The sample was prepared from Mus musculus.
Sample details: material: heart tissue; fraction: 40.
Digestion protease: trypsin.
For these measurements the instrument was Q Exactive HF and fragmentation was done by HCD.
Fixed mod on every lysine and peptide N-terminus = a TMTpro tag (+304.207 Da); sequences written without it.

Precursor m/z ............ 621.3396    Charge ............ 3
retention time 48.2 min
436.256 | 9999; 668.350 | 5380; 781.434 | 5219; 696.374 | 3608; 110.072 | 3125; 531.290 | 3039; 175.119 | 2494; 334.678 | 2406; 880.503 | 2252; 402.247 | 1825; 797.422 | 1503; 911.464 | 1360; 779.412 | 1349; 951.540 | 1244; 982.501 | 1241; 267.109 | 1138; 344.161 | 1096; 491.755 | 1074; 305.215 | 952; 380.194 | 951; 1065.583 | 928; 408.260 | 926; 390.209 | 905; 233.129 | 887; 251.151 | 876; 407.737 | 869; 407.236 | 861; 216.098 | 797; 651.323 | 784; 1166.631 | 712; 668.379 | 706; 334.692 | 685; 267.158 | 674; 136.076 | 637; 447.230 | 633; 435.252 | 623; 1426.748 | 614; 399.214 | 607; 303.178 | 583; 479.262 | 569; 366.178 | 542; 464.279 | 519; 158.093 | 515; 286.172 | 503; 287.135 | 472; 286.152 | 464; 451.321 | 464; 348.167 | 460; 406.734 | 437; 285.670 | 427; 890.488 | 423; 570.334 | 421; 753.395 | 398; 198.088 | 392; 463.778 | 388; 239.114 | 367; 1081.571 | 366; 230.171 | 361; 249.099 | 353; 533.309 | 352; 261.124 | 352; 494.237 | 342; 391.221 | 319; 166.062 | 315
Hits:
- MPYTNAVIHEVQR (very high)
Theoretical neutral mass: 1860.9841 Da; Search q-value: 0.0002; Neutral mass: 1860.997 Da; Stretches of unproven order: none
Annotation:
m/z 175.119: y1+
m/z 303.178: y2+
m/z 402.247: y3+
m/z 531.290: y4+
m/z 668.350: y5+
m/z 334.678: y5++
m/z 781.434: y6+
m/z 391.221: y6++
m/z 880.503: y7+
m/z 951.540: y8+
m/z 1065.583: y9+
m/z 1166.631: y10+
m/z 1426.748: y12+
m/z 436.256: b1+
m/z 533.309: b2+
m/z 696.374: b3+
m/z 797.422: b4+
m/z 911.464: b5+
m/z 982.501: b6+
m/z 1081.571: b7+
m/z 158.093: y1-NH3+
m/z 286.152: y2-NH3+
m/z 651.323: y5-NH3+
m/z 779.412: b4-H2O+
m/z 408.260: a1+
m/z 668.379: a3+
m/z 198.088: TN-H2O internal
m/z 216.098: TN internal
m/z 233.129: PY-CO internal
m/z 239.114: HE-CO internal
m/z 249.099: HE-H2O internal
m/z 251.151: IH internal
m/z 261.124: PY internal
m/z 267.109: HE internal
m/z 287.135: TNA internal
m/z 348.167: HEV-H2O internal
m/z 366.178: HEV internal
m/z 380.194: IHE internal
m/z 479.262: VIHE internal
m/z 494.237: HEVQ internal
m/z 110.072: imm(H)
m/z 136.076: imm(Y)
m/z 305.215: intact tag